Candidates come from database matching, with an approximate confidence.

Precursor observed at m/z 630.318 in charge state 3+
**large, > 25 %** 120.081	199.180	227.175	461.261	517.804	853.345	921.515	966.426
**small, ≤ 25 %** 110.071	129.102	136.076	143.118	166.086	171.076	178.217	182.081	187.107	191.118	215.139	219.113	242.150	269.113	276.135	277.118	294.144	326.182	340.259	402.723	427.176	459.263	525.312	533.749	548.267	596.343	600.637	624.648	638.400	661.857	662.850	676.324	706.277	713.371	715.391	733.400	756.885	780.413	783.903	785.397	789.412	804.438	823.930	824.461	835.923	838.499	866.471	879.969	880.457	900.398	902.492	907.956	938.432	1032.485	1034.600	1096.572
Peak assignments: 548.267: y6, 676.324: y7 +Q, 789.412: y8 +I, 902.492: y9 +L, 1096.572: y11 +GH, 662.850: y13²⁺ +EV, 713.371: y14²⁺ +T, 756.885: y15²⁺ +S, 785.397: y16²⁺ +G, 835.923: y17²⁺ +T, 219.113: b2 +AF, 191.118: a2, 624.648: precursor-NH3³⁺, 110.071: imm H, 120.081: imm F
Possible identities: {"AFTGSTEVGHLIQKAAGDS": 0.99}
Matched intensity: 19%; Cleavages seen: 10 of 18; Source protein: Aldehyde dehydrogenase X, mitochondrial (ALDH1B1, P30837); Measured neutral mass: 1887.932 Da

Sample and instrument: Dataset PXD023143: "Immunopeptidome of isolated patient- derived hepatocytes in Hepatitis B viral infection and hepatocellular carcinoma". Organism(s): Homo sapiens. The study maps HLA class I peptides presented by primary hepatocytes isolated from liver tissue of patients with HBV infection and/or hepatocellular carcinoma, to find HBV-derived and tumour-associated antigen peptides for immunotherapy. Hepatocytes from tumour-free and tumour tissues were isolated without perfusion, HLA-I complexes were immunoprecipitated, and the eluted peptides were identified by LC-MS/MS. Sample conditions: extract: HLA-I bound peptides (immunoprecipitation). The workflow contained no protease digestion step. Measured on Orbitrap Fusion Lumos (HCD).